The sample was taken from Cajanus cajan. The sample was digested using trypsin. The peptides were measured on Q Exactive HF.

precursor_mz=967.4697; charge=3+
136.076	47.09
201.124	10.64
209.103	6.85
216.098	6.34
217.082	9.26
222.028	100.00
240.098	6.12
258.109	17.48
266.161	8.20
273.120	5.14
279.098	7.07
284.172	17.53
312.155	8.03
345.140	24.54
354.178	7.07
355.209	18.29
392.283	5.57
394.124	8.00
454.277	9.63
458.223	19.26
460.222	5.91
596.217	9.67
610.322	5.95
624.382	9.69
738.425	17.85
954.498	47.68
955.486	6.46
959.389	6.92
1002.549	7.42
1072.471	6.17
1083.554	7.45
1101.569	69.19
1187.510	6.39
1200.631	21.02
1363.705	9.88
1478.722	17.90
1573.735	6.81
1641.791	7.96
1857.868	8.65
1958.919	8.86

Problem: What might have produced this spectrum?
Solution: ISEQLGNTVTTDYDYVFSENGLVAHK 0.99

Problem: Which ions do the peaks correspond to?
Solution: {"284.17": "y2", "355.21": "y3", "454.28": "y4", "624.38": "y6", "738.43": "y7", "954.50": "y9", "1101.57": "y10", "1200.63": "y11", "1363.71": "y12", "1478.72": "y13", "1641.79": "y14", "1857.87": "y16", "1958.92": "y17", "201.12": "b2", "458.22": "b4", "266.16": "y2-H2O", "1083.55": "y10-H2O", "312.16": "b3-H2O", "610.32": "b6-H2O", "209.10": "internal-AH", "216.10": "internal-NT", "217.08": "internal-SE", "240.10": "internal-EQ-H2O", "258.11": "internal-EQ", "273.12": "internal-GNT", "279.10": "internal-DY", "345.14": "internal-SEQ", "394.12": "internal-DYD", "136.08": "immonium Y"}

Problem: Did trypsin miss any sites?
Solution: Missed cleavages: none.

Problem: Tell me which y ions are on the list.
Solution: y2, y3, y4, y6, y7, y9, y10, y11, y12, y13, y14, y16 and y17.